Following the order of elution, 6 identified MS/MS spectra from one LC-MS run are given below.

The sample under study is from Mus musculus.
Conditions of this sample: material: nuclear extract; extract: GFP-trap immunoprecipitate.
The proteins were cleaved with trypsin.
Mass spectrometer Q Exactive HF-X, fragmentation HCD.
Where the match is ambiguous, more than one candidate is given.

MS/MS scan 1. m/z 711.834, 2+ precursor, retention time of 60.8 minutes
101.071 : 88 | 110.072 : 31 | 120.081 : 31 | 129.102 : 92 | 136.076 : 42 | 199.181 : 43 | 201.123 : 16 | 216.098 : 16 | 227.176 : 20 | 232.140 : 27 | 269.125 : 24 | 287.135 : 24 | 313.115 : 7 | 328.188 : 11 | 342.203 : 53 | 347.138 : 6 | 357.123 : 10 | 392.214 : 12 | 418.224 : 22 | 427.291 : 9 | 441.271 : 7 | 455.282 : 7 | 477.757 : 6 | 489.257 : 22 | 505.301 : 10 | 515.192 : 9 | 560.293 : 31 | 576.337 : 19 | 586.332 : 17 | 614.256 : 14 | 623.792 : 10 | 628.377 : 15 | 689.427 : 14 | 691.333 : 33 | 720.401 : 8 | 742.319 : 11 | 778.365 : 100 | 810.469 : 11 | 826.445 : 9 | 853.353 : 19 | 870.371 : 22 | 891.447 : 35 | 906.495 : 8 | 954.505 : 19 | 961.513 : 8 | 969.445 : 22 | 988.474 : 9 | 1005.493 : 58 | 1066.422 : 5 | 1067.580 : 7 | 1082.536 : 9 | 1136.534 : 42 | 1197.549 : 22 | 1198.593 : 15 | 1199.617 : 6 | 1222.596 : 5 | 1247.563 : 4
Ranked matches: {"ASQMNLSMAAWGR": 0.99}
Calculated monoisotopic mass: 1421.6544 Da | Bonds covered: 9 of 12 | Precursor neutral mass: 1421.653 Da
Fragment assignments:
101.071	Q immonium
232.140	y2
269.125	b3-H2O
287.135	b3
347.138	int. SQM
418.224	y3
489.257	y4
515.192	b5-NH3
560.293	y5
623.792	y11-H2O^2
691.333	y6
778.365	y7
891.447	y8
988.474	y9-NH3
1005.493	y9
1136.534	y10
1247.563	y11-NH3

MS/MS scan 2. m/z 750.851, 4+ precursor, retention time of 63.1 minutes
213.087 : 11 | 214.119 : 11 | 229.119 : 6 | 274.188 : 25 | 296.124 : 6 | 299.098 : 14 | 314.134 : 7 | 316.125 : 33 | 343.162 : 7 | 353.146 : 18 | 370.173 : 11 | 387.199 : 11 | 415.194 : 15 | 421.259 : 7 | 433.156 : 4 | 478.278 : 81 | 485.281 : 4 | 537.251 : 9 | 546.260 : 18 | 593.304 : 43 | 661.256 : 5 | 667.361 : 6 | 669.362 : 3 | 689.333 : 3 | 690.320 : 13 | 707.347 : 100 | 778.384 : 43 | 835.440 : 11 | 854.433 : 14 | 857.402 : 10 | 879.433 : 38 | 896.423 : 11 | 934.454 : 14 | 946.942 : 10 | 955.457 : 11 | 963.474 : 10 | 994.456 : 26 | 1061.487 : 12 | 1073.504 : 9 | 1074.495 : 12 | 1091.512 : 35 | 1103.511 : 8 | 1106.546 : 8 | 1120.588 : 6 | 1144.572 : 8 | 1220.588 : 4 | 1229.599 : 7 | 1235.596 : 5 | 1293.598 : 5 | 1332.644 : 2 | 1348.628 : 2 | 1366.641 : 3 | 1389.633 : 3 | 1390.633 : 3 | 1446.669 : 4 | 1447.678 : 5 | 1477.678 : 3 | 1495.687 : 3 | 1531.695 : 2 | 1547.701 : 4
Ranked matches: {"SNNVEMDWVLKHTGPNSPDTANDGFVR": 0.99}
Calculated monoisotopic mass: 2999.3832 Da | Bonds covered: 15 of 26 | Precursor neutral mass: 2999.375 Da
Fragment assignments:
213.087	int. PD
214.119	int. NV
229.119	int. VE
274.188	y2
296.124	int. PDT-H2O
299.098	b3-NH3
314.134	int. PDT
316.125	b3
343.162	int. NVE
370.173	int. TGPN
387.199	a4
415.194	b4
421.259	y3
433.156	int. MDW
478.278	y4
537.251	y10-H2O^2
546.260	y10^2
593.304	y5
689.333	y6-H2O
690.320	y6-NH3
707.347	y6
778.384	y7
879.433	y8
946.942	b17-NH3^2
963.474	y18^2
994.456	y9
1061.487	b19^2
1073.504	y10-H2O
1074.495	y10-NH3
1091.512	y10
1293.598	y23^2
1389.633	y13
1390.633	y13 13C
1446.669	y14
1447.678	y14 13C
1547.701	y15

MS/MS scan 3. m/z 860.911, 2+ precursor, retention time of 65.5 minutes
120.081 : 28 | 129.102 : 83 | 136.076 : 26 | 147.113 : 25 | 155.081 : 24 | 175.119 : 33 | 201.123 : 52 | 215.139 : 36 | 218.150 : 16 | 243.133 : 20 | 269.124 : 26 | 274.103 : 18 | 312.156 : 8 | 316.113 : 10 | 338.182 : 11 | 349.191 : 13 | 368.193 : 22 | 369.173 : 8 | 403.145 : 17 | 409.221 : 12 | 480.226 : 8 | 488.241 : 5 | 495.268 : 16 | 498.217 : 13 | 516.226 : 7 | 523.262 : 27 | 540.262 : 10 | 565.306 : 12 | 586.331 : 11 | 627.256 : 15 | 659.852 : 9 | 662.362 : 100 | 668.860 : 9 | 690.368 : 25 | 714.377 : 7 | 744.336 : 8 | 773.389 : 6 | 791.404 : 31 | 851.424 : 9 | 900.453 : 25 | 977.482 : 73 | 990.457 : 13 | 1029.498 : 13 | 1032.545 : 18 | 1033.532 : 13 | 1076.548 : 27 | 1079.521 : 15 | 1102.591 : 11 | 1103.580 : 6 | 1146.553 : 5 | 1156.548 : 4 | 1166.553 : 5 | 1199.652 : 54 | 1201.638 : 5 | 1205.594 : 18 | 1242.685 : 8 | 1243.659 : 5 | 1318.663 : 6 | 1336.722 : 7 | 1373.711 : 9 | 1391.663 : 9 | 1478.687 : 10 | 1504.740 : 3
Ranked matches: {"ELSGEEVWEPGVAYR": 0.99}
Calculated monoisotopic mass: 1719.8104 Da | Bonds covered: 11 of 14 | Precursor neutral mass: 1719.807 Da
Fragment assignments:
136.076	Y immonium
155.081	int. PG
175.119	y1
201.123	int. LS
215.139	a2
243.133	b2
274.103	int. SGE
312.156	b3-H2O
316.113	int. GEE
338.182	y2
369.173	b4-H2O
403.145	int. SGEE
409.221	y3
498.217	b5-H2O
516.226	b5
565.306	y5
627.256	b6-H2O
662.362	y6
744.336	b7
773.389	y7-H2O
791.404	y7
977.482	y8
1076.548	y9
1205.594	y10
1391.663	y12
1478.687	y13
Further peaks fit a co-eluting peptide: NATVHPGLELPLMMAK, charge 2, m/z 861.46; its peaks: y1 147.113, y2 218.150, y3 349.191, b5 523.262, y6 690.368, b10 1032.545, y10 1102.591, y11 1199.652, b12 1242.685

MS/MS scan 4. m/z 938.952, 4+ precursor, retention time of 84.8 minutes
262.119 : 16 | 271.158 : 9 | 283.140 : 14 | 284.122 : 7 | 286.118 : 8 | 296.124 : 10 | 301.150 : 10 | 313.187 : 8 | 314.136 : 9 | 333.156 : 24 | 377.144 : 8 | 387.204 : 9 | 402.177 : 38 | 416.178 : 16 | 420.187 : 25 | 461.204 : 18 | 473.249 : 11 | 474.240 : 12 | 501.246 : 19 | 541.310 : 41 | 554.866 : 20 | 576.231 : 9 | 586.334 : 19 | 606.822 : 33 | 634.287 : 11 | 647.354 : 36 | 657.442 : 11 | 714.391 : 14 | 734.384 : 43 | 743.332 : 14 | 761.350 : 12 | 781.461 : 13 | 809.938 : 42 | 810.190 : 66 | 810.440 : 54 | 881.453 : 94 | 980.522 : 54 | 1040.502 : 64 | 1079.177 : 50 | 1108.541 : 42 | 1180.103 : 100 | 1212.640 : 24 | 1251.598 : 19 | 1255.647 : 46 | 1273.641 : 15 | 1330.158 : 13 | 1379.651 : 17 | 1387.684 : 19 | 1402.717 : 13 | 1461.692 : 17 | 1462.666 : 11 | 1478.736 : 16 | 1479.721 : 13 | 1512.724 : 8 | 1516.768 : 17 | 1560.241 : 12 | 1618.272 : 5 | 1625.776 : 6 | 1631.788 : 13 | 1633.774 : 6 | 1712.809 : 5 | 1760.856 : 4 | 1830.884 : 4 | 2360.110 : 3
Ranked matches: {"AFNSVDPTFDNSVPSKSEAKDNFFQVFSPVFER": 0.90}
Calculated monoisotopic mass: 3751.7795 Da | Bonds covered: 15 of 32 | Precursor neutral mass: 3751.779 Da
Fragment assignments:
262.119	int. FN
283.140	int. NSV-H2O
296.124	int. DPT-H2O
301.150	int. NSV
313.187	int. PSK
314.136	int. DPT
333.156	b3
377.144	int. FDN
402.177	b4-H2O
416.178	int. NSVD
420.187	b4
461.204	int. DPTF
501.246	b5-H2O
634.287	b6
647.354	y5
734.384	y6
881.453	y7
980.522	y8
1040.502	y27^3
1180.103	y20^2
1251.598	precursor^3
1255.647	y10
1330.158	y23^2
1387.684	y24^2
1402.717	y11
1516.768	y12
1560.241	y27^2
1631.788	y13
1830.884	y15

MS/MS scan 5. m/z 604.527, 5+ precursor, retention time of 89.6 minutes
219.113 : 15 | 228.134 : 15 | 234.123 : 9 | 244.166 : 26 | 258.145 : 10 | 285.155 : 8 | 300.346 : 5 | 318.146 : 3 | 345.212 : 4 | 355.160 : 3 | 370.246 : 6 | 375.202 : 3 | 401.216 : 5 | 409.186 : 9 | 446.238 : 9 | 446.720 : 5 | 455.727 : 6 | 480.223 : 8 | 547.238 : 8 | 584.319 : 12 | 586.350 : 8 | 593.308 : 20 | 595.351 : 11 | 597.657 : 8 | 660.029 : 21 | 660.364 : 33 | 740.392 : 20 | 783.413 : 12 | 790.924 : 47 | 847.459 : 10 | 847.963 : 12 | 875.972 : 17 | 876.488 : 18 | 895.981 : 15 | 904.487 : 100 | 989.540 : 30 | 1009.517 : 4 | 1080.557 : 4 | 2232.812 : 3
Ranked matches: {"FAINFFTSIGLGGLTDELREHLKNTPK": 0.90}
Calculated monoisotopic mass: 3017.5975 Da | Bonds covered: 11 of 26 | Precursor neutral mass: 3017.599 Da
Fragment assignments:
219.113	b2
228.134	int. IN
244.166	y2
258.145	int. SIG
285.155	int. GLGG
345.212	y3
375.202	int. INF
409.186	int. NFF
446.238	b4
584.319	y15^3
593.308	b5
660.029	y18^3
660.364	y18^3 13C
740.392	y12^2
790.924	y13^2
847.459	y14^2
847.963	y14^2 13C
875.972	y15^2
895.981	y16-NH3^2
904.487	y16^2
989.540	y18^2
1080.557	b10-H2O

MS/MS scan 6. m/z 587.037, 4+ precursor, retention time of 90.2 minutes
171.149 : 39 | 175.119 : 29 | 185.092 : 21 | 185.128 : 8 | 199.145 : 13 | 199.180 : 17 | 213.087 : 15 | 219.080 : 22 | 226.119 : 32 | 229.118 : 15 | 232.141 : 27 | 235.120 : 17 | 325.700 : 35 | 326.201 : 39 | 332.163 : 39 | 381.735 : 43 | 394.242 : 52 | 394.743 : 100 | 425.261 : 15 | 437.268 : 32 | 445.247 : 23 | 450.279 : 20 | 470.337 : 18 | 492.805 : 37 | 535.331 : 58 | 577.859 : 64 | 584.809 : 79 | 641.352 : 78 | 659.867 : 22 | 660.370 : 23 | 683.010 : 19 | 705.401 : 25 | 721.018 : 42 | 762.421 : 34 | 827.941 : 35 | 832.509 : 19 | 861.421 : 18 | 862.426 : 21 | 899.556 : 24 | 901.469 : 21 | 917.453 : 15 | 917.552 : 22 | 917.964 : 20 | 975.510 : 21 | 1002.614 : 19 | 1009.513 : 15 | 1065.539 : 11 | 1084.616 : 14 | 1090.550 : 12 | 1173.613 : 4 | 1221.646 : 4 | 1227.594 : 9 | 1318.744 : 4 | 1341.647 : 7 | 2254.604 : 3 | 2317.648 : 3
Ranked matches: {"SPDDEFMNKLIYFLRDEGR": 0.99}
Calculated monoisotopic mass: 2344.1158 Da | Bonds covered: 9 of 18 | Precursor neutral mass: 2344.119 Da
Fragment assignments:
175.119	y1
185.092	b2
232.141	y2
584.809	y9^2
641.352	y10^2
705.401	y11^2
721.018	y17^3
762.421	y12^2
827.941	y13^2
901.469	y14^2